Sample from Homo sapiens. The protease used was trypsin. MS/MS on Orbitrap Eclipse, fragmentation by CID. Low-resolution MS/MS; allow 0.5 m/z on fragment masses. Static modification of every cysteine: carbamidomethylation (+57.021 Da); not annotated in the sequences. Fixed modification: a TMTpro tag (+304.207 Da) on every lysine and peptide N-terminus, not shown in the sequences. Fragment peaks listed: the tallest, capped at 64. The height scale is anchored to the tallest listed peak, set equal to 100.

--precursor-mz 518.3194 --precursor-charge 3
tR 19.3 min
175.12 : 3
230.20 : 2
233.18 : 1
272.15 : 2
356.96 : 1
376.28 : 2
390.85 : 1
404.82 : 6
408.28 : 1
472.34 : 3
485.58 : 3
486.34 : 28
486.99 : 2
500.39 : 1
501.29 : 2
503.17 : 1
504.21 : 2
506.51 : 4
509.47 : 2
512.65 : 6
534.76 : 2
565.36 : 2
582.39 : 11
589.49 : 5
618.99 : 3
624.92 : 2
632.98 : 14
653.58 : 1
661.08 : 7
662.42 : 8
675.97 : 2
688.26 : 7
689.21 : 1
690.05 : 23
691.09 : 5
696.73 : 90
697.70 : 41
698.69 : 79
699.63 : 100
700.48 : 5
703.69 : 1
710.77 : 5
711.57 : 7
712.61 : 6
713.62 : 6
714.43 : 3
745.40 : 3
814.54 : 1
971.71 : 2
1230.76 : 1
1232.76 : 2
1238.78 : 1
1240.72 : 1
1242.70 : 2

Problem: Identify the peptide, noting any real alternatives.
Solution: AKYPPVNR, probability 99%

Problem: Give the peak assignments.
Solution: {"175.12": "y(1)", "272.15": "y(2)-NH3", "376.28": "b(1)", "404.82": "b(2)++", "486.34": "b(3)++", "512.65": "precursor-H2O+++", "565.36": "y(5)-NH3", "582.39": "y(5)", "589.49": "y(7)++", "632.98": "b(6)++", "690.05": "b(7)++", "745.40": "y(6)"}